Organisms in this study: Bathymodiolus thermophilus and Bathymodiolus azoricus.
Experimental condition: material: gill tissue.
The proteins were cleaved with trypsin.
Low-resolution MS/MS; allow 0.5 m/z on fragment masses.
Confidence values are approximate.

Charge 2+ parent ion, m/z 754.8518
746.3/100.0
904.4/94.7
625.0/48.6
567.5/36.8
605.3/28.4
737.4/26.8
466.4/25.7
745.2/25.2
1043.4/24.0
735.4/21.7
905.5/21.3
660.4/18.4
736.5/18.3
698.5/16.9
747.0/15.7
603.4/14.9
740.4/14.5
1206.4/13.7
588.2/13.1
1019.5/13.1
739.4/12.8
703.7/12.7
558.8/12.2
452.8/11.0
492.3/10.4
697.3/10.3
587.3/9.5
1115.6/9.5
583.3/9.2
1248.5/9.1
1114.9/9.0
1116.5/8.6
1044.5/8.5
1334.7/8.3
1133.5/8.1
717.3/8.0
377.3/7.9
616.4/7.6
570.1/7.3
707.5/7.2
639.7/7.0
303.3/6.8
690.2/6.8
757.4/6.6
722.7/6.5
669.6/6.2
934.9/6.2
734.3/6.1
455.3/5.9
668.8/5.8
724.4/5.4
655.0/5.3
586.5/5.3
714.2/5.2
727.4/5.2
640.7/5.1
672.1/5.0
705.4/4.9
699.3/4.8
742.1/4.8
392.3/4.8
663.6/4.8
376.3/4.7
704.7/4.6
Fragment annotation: 303.3 = y2 +QR, 466.4 = y3 +Y, 603.4 = y4 +H, 660.4 = y5 +G, 757.4 = y6 +P, 904.4 = y7 +F, 452.8 = y7²⁺, 1019.5 = y8 +D, 1133.5 = y9 +N, 567.5 = y9²⁺, 1248.5 = y10 +D, 625.0 = y10²⁺, 698.5 = y11²⁺ +F, 376.3 = b3 +LFD, 605.3 = b5 +ND, 1043.4 = b9, 1334.7 = b11 +YQ, 739.4 = y6-H2O, 740.4 = y6-NH3, 1115.6 = y9-H2O, 587.3 = b5-H2O, 588.2 = b5-NH3, 734.3 = b6-H2O, 735.4 = b6-NH3, 724.4 = a6, 746.3 = prec-H2O²⁺, 905.5 = y7+i, 1044.5 = b9+i
Peptide: LFDNDFPGHYQR
Probability: 99%
Modified residues: none; Formula: C69H93N19O20; Error: +3.1 ppm; Bond coverage: 11 of 11; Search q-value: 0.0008